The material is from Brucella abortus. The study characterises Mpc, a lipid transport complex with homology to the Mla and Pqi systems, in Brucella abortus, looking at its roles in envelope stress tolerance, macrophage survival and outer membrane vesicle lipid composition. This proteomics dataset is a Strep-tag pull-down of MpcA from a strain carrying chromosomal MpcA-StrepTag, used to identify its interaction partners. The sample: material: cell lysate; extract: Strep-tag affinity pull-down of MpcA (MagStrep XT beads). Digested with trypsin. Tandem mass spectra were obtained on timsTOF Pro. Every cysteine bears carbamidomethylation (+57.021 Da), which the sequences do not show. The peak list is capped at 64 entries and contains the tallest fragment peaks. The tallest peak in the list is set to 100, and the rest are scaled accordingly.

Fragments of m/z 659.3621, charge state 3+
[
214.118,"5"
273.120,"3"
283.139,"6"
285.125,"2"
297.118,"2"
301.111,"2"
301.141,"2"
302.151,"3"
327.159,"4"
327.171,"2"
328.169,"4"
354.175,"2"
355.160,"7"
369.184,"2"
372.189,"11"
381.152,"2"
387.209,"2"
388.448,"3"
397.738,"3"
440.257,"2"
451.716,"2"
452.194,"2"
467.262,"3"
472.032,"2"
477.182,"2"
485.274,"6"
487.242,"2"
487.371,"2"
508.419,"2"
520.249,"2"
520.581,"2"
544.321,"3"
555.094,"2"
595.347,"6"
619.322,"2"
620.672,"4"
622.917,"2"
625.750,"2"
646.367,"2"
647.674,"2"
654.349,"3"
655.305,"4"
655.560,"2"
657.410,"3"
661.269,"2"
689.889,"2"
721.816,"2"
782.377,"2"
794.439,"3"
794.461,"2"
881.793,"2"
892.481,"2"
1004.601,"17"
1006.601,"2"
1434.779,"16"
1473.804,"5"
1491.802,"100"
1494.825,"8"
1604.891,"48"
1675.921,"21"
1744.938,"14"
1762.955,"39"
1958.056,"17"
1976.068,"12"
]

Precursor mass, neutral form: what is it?
1975.064 Da, i.e. (m/z − 1.00728) × 3.

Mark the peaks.
m/z 544.321: y(5)
m/z 657.410: y(6)
m/z 794.461: y(7)
m/z 397.738: y(7)(2+)
m/z 1004.601: y(9)
m/z 595.347: y(11)(2+)
m/z 1434.779: y(14)
m/z 1491.802: y(15)
m/z 1604.891: y(16)
m/z 1675.921: y(17)
m/z 1762.955: y(18)
m/z 214.118: b(2)
m/z 372.189: b(4)
m/z 485.274: b(5)
m/z 1473.804: y(15)-18
m/z 794.439: y(16)-17(2+)
m/z 1744.938: y(18)-18
m/z 283.139: b(3)-18
m/z 354.175: b(4)-18
m/z 355.160: b(4)-17
m/z 467.262: b(5)-18
m/z 892.481: b(19)-18(2+)
m/z 1976.068: precursor
m/z 273.120: internal-NSA
m/z 646.367: internal-PIHLNA

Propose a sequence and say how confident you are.
#1 VNSAIGGSTNAPIHLNALAR	high, 99%

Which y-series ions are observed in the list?
y5, y6, y7, y9, y11, y14, y15, y16, y17 and y18.